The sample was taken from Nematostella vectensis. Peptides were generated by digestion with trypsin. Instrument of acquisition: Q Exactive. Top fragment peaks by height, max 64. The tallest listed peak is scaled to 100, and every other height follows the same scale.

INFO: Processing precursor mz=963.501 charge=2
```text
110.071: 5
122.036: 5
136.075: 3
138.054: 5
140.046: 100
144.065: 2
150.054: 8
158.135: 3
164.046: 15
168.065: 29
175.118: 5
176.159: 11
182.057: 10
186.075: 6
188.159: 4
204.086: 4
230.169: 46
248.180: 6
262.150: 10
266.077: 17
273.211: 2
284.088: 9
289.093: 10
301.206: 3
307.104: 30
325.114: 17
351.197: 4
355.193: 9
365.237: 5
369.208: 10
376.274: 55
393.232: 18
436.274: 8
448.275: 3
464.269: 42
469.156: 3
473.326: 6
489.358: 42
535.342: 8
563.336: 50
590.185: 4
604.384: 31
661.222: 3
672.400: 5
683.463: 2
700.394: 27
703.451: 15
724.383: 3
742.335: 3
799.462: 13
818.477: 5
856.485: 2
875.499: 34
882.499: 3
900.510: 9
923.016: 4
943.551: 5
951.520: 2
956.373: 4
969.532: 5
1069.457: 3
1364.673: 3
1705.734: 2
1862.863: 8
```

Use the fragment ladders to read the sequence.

Taking the precursor at m/z 963.501 with its charge of 2+, we get a neutral mass of 1924.987 Da.

Starting from water plus a proton (19.018), the y series reads from the C-terminus:
y1 376.274: +357.256 = K(+229.16)
y2 489.358: +113.084 = L/I
y3 604.384: +115.026 = D
y4 703.451: +99.067 = V
y5 818.477: +115.026 = D
y6 875.499: +57.022 = G
MH+ exceeds the last y ion by 1050.50, corresponding to an unread stretch

b fragments, read from the N-terminus, starting with one proton (1.007):
b1 393.232: +392.225 = Y with the terminal +229.16
b2 464.269: +71.037 = A
b3 563.336: +99.067 = V
b4 700.394: +137.058 = H
b5 799.462: +99.068 = V
b6 900.510: +101.048 = T

b 900.510 plus y 875.499 differs from the neutral mass plus two protons by 150.99 = C(+47.98)

Calculated mass 1924.997 Da; matched peptide [TMT6plex]-YAVHVTC[Trioxidation]GDVDIK[TMT6plex]. The masses do not tell L from I, so that choice is not read from the ladders.

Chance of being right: 0.90
Explained peaks: y1 376.274, b3 563.336, whole tag 230.169, y2 489.358, b2 464.269, y6 875.499, y3 604.384, b4 700.394, b1 393.232, y4 703.451, b5 799.462, b6 900.510, a3 535.342, a2 436.274, a4 672.400, immonium H 110.071, y5 818.477, a1 365.237, immonium Y 136.075, b6-H2O 882.499